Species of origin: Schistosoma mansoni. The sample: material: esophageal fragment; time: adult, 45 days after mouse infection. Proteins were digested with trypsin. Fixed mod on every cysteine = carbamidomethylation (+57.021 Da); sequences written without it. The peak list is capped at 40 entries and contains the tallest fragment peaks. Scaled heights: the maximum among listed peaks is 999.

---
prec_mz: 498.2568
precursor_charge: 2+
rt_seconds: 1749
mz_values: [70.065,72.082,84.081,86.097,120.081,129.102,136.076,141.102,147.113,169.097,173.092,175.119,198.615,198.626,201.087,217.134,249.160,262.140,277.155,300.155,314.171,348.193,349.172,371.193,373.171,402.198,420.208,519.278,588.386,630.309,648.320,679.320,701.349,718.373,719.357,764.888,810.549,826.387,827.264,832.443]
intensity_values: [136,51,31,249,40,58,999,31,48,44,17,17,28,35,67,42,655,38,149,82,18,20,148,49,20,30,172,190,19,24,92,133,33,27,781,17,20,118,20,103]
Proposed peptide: YLAEVASDK (99%)
Elemental formula: C44H70N10O16
Theoretical neutral mass: 994.4971 Da
Precursor error: +1.9 ppm
Bond coverage: 8 of 8
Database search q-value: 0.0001
From protein: 14-3-3 protein, putative (G4LUI7)
Protein positions: 139-147
Protein's organism: Schistosoma mansoni
Precursor neutral mass: 994.499 Da
Peak assignments: 147.113 (y1 +K) | 262.140 (y2 +D) | 349.172 (y3 +S) | 420.208 (y4 +A) | 519.278 (y5 +V) | 648.320 (y6 +E) | 719.357 (y7 +A) | 832.443 (y8 +L) | 277.155 (b2 +YL) | 348.193 (b3 +A) | 129.102 (y1-H2O) | 402.198 (y4-H2O) | 630.309 (y6-H2O) | 701.349 (y7-H2O) | 249.160 (a2) | 173.092 (internal AE-CO) | 201.087 (internal AE) | 300.155 (internal AEV) | 314.171 (internal LAE) | 371.193 (internal AEVA) | 373.171 (internal VASD) | 72.082 (immonium V) | 84.081 (immonium K-NH3) | 86.097 (immonium L/I) | 136.076 (immonium Y)